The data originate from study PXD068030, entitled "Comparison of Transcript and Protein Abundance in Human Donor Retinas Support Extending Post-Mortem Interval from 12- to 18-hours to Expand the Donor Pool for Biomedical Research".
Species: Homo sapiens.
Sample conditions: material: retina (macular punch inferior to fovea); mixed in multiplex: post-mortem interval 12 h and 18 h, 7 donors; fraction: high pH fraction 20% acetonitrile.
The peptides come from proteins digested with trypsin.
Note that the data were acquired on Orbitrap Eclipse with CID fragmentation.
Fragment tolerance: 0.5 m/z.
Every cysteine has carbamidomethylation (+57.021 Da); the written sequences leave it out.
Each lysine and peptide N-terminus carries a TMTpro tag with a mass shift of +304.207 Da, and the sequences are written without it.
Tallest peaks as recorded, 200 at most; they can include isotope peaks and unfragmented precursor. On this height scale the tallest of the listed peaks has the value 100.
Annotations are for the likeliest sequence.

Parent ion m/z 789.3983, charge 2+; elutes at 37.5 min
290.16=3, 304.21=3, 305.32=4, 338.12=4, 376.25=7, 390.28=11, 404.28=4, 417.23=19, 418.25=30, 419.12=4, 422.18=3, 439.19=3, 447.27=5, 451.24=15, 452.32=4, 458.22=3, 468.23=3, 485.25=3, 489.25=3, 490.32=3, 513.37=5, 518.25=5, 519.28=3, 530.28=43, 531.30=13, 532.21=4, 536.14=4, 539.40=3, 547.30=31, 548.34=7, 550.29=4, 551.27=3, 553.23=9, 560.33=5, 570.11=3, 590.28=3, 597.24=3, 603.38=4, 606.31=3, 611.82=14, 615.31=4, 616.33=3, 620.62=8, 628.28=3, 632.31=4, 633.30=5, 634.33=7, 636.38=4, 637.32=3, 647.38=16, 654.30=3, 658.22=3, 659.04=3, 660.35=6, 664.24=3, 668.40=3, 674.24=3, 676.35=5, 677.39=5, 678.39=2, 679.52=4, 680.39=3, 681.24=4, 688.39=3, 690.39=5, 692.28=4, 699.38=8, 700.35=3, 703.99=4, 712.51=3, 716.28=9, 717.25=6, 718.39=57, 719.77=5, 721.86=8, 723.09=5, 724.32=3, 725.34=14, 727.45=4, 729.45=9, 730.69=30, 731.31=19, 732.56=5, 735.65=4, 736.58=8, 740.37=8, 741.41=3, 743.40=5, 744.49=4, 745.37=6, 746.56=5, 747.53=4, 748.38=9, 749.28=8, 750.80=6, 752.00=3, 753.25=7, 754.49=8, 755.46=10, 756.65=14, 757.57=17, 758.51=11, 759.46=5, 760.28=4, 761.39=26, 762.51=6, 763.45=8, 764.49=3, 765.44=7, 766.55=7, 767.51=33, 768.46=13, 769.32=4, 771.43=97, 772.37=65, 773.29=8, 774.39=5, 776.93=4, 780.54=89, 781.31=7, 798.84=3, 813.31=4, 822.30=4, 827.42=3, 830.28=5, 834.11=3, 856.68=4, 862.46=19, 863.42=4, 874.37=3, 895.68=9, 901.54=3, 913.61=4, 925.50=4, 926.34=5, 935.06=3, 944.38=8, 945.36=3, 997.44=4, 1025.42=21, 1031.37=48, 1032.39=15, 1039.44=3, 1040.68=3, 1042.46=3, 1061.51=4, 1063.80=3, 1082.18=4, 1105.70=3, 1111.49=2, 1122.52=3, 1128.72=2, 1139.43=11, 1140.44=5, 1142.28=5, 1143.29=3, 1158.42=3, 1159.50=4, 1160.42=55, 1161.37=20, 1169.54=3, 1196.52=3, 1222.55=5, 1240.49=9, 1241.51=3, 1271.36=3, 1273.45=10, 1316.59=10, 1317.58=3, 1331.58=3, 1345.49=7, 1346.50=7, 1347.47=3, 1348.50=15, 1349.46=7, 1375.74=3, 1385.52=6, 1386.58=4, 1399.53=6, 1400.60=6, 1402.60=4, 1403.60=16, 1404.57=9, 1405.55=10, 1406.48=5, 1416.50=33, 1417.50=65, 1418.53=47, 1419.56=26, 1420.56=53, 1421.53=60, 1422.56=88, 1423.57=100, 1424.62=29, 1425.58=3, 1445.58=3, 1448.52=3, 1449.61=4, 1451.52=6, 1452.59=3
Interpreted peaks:
y2 +YR	338.12
y3 +T	439.19
y4 +N	553.23
y5 +Y	716.28
y6 +N	830.28
y7 +N	944.38
y8 +S	1031.37
y9 +E	1160.42
b1 +L	418.25
b2 +E	547.30
b3 +S	634.33
b4 +N	748.38
b5 +N	862.46
b6 +Y	1025.42
b7 +N	1139.43
b8 +T	1240.49
b9 +Y	1403.60
y3-NH3	422.18
y4-NH3	536.14
y6-NH3	813.31
y7-H2O	926.34
b4-NH3	731.31
b7-NH3	1122.52
b8-H2O	1222.55
a1	390.28
a3	606.31
p-H2O++	780.54
b1 M+1	419.12
b2 M+1	548.34
b5 M+1	863.42
y7 M+1	945.36
y8 M+1	1032.39
b7 M+1	1140.44
y9 M+1	1161.37
b8 M+1	1241.51
b9 M+1	1404.57
Putative peptide: LESNNYNTYR
Posterior probability: 0.99
Modified residues: only the fixed ones | Precursor error: +0.9 ppm | From protein: Fibroblast growth factor 2 (FGF2, P09038) | Position in protein: 240-249 | Species: Homo sapiens